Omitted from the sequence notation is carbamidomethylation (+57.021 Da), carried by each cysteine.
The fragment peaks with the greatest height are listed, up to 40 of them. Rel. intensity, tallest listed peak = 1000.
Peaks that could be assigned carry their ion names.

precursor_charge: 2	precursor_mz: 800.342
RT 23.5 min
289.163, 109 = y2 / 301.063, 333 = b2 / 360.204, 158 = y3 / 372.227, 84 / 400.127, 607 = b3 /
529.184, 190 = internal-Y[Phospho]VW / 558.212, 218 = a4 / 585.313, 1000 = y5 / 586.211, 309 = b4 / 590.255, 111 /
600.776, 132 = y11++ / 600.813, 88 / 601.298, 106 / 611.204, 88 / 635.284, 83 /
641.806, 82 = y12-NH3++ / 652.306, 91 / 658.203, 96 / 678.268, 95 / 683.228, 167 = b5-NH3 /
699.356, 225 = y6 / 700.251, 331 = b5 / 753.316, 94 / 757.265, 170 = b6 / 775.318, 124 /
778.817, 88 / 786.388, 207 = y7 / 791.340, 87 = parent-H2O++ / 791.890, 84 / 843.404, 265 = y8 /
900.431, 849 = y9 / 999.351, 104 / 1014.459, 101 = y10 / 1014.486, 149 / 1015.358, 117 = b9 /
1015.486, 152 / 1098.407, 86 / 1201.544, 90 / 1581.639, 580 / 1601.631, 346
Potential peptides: {"GY[Phospho]VWNGGSNPQANR": "98%"}
Modified residues: phosphorylation on Y2
Elemental formula: C65H95N22O24P
Intensity explained: 67%
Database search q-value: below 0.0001
Organism: Homo sapiens
Observed mass: 1598.669 Da

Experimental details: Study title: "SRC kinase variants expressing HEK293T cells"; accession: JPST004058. Biological source: Homo sapiens. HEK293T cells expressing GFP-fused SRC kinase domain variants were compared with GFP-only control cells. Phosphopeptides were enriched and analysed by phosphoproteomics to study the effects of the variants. Conditions of this sample: strain: HEK293T; material: cell lysate; extract: TiO2 phosphopeptide enrichment. The protease used was trypsin.